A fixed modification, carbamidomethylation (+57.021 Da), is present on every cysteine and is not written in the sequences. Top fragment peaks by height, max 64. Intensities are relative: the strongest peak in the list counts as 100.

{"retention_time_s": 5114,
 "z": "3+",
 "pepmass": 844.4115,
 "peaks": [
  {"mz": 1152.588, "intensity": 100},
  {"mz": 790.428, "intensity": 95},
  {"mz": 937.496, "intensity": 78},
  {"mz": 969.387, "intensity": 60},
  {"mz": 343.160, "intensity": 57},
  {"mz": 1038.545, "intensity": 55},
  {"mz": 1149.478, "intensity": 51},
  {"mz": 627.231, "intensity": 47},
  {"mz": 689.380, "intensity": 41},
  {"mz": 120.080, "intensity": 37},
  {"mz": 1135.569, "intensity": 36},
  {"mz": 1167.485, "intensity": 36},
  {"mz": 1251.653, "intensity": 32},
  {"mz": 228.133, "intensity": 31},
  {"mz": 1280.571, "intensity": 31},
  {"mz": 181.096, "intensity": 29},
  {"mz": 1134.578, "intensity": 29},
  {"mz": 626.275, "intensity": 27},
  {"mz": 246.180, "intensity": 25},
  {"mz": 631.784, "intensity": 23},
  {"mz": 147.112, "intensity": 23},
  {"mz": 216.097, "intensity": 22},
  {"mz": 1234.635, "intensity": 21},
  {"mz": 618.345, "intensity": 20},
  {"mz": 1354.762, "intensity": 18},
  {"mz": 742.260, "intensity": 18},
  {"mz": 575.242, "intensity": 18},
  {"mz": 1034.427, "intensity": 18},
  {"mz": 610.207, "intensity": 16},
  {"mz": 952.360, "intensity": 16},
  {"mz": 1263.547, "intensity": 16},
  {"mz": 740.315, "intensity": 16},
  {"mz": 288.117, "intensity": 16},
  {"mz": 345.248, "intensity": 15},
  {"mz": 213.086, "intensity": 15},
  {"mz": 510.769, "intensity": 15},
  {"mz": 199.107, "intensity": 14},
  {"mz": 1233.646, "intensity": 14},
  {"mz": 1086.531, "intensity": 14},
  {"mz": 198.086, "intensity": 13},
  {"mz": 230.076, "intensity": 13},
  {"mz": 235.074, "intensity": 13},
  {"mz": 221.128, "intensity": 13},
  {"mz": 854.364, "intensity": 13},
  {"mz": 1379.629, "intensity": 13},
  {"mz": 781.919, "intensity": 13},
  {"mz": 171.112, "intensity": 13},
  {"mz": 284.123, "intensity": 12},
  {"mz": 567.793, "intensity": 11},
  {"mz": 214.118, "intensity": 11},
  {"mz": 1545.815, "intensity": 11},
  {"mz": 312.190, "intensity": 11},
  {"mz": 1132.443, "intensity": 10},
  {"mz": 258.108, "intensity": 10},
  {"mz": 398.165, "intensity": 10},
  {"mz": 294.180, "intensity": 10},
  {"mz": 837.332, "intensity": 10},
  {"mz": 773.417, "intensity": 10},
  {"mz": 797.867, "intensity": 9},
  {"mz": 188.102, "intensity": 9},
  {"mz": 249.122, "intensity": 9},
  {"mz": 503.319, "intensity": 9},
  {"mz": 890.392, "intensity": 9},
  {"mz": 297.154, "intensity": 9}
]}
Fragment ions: y11 at 1152.588, y8 at 790.428, y9 at 937.496, b9 at 969.387, b3 at 343.160, y10 at 1038.545, b11-18 at 1149.478, PDANND internal at 627.231, y7 at 689.380, imm(F) at 120.080, y11-17 at 1135.569, b11 at 1167.485, y12 at 1251.653, b2 at 228.133, b12 at 1280.571, PT-18 internal at 181.096, y11-18 at 1134.578, b6 at 626.275, y2 at 246.180, y1 at 147.112, NT internal at 216.097, y12-17 at 1234.635, y6 at 618.345, b9-17 at 952.360, b12-17 at 1263.547, b7 at 740.315, TAS(+27.99) internal at 288.117, y3 at 345.248, DP internal at 213.086, y10-18^2 at 510.769, PT internal at 199.107, y12-18 at 1233.646, y21-17^2 at 1086.531, NT-18 internal at 198.086, ND internal at 230.076, TF-28 internal at 221.128, b8 at 854.364, b13 at 1379.629, y15^2 at 781.919, AV internal at 171.112, PDA internal at 284.123, y11-18^2 at 567.793, VN internal at 214.118, y15-17 at 1545.815, PTL internal at 312.190, PDAN internal at 398.165, PTL-18 internal at 294.180, b8-17 at 837.332, NT-28 internal at 188.102, TF internal at 249.122, y5 at 503.319
Interpretation: INDPDANNDPTLVNTFTAS(+27.99)SAVVK 0.85; INDPDANNDPTLVNTFTASS(+27.99)AVVK 0.05
The fragments leave the site open.
Mods: formylation on S19
Elemental formula: C108H171N29O41
Calculated monoisotopic mass: 2530.2187 Da
Precursor error: -2.4 ppm
Matched intensity: 88%
Bonds covered: 18 of 23
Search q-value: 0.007
Protein's organism: Nitrososphaera viennensis
Observed mass: 2530.213 Da

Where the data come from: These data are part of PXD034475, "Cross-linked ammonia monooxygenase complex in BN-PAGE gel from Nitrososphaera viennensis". Species sampled: Nitrososphaera viennensis EN76. The study investigates the subunit composition and structure of the archaeal ammonia monooxygenase (AMO) complex. This dataset holds the in-gel DSSO cross-linking of the AMO band cut from a blue-native PAGE gel of Nitrososphaera viennensis membrane extracts, one sample measured with and without FAIMS at several compensation voltages. The proteins were cleaved with trypsin. Tandem mass spectra were obtained on Q Exactive HF by means of HCD fragmentation.